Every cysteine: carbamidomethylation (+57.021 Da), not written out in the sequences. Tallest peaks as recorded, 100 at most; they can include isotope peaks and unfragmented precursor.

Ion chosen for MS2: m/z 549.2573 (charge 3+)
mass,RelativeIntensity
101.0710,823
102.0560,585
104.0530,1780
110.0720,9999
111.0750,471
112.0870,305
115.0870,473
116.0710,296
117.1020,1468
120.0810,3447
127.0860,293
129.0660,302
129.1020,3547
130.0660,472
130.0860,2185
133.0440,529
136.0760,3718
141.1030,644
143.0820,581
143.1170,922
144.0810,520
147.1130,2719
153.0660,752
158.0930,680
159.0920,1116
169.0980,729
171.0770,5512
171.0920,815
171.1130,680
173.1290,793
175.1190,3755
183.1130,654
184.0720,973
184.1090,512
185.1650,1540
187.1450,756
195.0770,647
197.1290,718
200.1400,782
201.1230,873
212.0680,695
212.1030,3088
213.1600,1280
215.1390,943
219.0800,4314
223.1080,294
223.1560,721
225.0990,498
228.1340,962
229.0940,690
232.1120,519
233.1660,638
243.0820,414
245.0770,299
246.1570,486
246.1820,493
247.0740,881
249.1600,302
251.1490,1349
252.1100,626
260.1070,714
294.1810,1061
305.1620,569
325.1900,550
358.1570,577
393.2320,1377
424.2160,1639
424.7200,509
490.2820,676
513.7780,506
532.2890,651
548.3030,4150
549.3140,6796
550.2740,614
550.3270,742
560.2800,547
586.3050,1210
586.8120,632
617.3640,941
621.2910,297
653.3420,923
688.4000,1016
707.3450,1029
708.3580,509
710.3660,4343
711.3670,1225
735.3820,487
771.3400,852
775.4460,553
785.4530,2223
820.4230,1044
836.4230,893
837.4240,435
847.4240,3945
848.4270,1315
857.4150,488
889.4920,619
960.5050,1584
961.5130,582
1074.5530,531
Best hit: DMNNPNIHGYLMAR [confident, 99%]
Chemical formula: C69H108N22O21S2
Calculated monoisotopic mass: 1644.7501 Da
Error: -0.0 ppm
Explained intensity: 36%
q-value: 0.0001
Protein match: S-adenosyl-L-methionine-dependent methyltransferase (NCU04907, Q7S3W0)
Taxon: Neurospora crassa
Observed mass: 1644.750 Da
Residues whose order the peaks leave open: D1-M2, L11-M12
Assigned peaks:
mz,ion
175.1190,y1
246.1570,y2
490.2820,y4
653.3420,y5
710.3660,y6
847.4240,y7
424.2160,y7^2+
960.5050,y8
1074.5530,y9
586.3050,y10^2+
247.0740,b2
158.0930,y1-NH3
219.0800,a2
325.1900,int PNI
104.0530,imm(M)
110.0720,imm(H)
112.0870,imm(R-NH3)
136.0760,imm(Y)
111.0750,imm(H) isotope
424.7200,y7^2+ isotope
586.8120,y10^2+ isotope
711.3670,y6 isotope
848.4270,y7 isotope
961.5130,y8 isotope

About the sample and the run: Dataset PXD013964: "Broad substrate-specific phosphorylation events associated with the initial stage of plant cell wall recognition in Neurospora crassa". The origin of the sample is Neurospora crassa. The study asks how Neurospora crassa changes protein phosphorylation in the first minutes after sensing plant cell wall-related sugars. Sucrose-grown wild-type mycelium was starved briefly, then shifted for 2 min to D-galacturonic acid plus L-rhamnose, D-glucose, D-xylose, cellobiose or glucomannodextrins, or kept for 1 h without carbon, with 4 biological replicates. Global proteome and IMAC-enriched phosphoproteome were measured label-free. Sample conditions: strain: FGSC 2489; genotype: wild type; medium: Vogel's salts, pre-grown on 2% sucrose; treatment: glucomannodextrins; dose: 2 mM; time: 2 minute. Digestion: trypsin. Mass spectrometer: Q Exactive.